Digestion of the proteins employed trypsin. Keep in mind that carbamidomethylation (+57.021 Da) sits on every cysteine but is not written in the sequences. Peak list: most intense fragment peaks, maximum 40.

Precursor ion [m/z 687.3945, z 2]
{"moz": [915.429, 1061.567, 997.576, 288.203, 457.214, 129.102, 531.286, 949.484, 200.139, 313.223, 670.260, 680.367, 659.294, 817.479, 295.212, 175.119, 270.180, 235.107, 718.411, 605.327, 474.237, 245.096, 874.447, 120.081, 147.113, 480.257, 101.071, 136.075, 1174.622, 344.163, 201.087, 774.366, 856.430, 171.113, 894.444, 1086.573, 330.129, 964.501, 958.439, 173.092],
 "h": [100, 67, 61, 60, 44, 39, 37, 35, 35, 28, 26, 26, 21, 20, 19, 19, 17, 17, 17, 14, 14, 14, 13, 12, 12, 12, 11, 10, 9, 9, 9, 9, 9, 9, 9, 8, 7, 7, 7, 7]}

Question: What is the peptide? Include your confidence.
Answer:
  AKLPM[Oxidation]VITTDLR, 0.99

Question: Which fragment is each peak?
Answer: y(1) at 175.12; b(2) at 200.14; y(2) at 288.20; b(3)-H2O at 295.21; b(3) at 313.22; int PM[Oxidation]V at 344.16; y(9)(2+) at 531.29; y(5) at 605.33; y(6) at 718.41; y(7) at 817.48; y(9) at 1061.57

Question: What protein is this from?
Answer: Probable electron transfer flavoprotein subunit beta (SMACR_04787, A0A8S9A5B2), residues 241 to 252.

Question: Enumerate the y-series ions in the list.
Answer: y1, y2, y5, y6, y7 and y9.

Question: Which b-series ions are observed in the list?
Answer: b2 and b3.